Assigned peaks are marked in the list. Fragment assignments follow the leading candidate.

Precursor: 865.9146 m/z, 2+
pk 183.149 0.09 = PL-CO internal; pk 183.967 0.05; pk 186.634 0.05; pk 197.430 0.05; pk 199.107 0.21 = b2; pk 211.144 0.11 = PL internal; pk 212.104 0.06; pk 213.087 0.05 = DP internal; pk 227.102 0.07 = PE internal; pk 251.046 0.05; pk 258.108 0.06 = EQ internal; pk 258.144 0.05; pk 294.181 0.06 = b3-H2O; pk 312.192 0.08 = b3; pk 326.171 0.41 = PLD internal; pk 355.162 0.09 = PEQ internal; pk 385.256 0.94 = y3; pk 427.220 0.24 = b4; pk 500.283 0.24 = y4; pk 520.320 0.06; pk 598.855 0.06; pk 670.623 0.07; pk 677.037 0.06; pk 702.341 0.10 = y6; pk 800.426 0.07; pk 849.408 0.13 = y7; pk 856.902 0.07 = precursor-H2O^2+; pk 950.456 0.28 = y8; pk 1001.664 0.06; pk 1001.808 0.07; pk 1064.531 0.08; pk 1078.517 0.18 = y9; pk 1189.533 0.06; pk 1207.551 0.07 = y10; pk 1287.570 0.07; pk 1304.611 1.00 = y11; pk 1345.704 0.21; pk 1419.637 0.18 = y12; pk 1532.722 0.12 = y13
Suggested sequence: TPLDPEQTFSDDPLR
Chance of being right: 0.99
Organism: Chlorobaculum tepidum | Order not shown by the fragments: T1-P2, S10-D11, P13-R15

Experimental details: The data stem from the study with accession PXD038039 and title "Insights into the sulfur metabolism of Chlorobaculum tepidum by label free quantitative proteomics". The origin of the sample is Chlorobaculum tepidum TLS. The sample: material: whole cell lysate; time: 20 hours post incubation. Digestion: trypsin. The fragments were produced by HCD.